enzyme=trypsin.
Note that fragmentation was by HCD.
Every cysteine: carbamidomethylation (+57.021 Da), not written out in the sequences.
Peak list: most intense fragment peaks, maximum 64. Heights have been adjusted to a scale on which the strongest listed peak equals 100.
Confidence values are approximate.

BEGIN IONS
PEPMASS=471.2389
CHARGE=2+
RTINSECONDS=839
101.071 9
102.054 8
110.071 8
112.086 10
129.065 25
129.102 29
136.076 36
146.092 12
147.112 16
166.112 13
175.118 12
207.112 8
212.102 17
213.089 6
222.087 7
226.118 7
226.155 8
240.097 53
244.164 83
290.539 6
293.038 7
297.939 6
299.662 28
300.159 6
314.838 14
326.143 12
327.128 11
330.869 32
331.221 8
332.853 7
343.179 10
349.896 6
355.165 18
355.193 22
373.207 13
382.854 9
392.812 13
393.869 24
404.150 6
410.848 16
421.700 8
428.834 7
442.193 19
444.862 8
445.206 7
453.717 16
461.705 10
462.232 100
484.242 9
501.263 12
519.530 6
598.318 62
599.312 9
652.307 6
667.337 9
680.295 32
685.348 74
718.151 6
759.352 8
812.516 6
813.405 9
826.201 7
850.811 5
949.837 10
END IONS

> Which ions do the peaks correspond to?
y(1): 147.112
y(2): 244.164
y(3): 373.207
y(4): 501.263
y(5): 598.318
y(5)^2: 299.662
y(6): 685.348
y(6)^2: 343.179
y(7): 813.405
y(1)-H2O: 129.102
y(2)-H2O: 226.155
y(3)-H2O: 355.193
y(4)-NH3: 484.242
y(6)-H2O: 667.337
b(2)-NH3: 240.097
b(3)-H2O: 326.143
b(3)-NH3: 327.128
b(6)-H2O: 680.295
a(1): 101.071
precursor-H2O^2: 462.232
internal PQ: 226.118
internal SPQE: 442.193
immonium E: 102.054

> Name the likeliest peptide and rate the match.
QQSPQEPK
Chance of being right: 99%

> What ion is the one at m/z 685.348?
The annotation at m/z 685.348 is y(6), which stands for the last 6 residues (SPQEPK), charge 1+.

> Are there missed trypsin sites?
No missed cleavages.